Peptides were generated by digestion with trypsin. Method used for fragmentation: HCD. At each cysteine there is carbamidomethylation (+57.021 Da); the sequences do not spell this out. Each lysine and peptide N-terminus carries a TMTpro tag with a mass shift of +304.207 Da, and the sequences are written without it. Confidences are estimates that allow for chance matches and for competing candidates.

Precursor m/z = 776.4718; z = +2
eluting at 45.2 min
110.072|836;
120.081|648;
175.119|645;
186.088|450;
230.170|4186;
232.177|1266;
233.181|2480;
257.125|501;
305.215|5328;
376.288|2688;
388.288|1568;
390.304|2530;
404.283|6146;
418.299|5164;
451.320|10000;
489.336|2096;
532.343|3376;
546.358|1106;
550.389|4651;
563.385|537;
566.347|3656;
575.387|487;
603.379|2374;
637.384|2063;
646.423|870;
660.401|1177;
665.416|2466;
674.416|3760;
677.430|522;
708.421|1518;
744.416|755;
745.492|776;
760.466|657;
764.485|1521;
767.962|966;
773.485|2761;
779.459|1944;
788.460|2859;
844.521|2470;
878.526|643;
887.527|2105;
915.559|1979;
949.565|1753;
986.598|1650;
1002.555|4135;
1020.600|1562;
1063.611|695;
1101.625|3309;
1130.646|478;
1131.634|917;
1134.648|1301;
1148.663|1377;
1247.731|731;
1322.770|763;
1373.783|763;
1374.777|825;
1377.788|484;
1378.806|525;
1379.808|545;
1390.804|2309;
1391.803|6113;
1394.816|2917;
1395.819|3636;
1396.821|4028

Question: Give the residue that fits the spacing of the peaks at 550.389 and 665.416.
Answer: Gap: 115.027 | Match: aspartate (D) | Residue mass: 115.027

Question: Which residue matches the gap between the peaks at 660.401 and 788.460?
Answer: A difference of 128.059 is observed; it matches glutamine (Q), residue mass 128.059.

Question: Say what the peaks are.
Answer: 186.088 int. GQ, 257.125 int. QAG, 305.215 intact tag, 376.288 a1, 404.283 b1, 451.320 y1, 532.343 b2, 550.389 y2, 575.387 a3, 603.379 b3, 660.401 b4, 665.416 y3, 760.466 a5, 764.485 y4, 767.962 prec-NH3(2+), 788.460 b5, 887.527 b6, 949.565 y6, 1002.555 b7, 1020.600 y7, 1101.625 b8, 1130.646 y8-H2O, 1131.634 y8-NH3, 1148.663 y8

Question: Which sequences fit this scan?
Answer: VQAGQVDVK
Assignment confidence: 0.99

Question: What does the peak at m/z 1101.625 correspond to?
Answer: The m/z 1101.625 peak is b8, meaning the first 8 residues (VQAGQVDV), charge 1+.

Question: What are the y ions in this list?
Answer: y1, y2, y3, y4, y6, y7 and y8.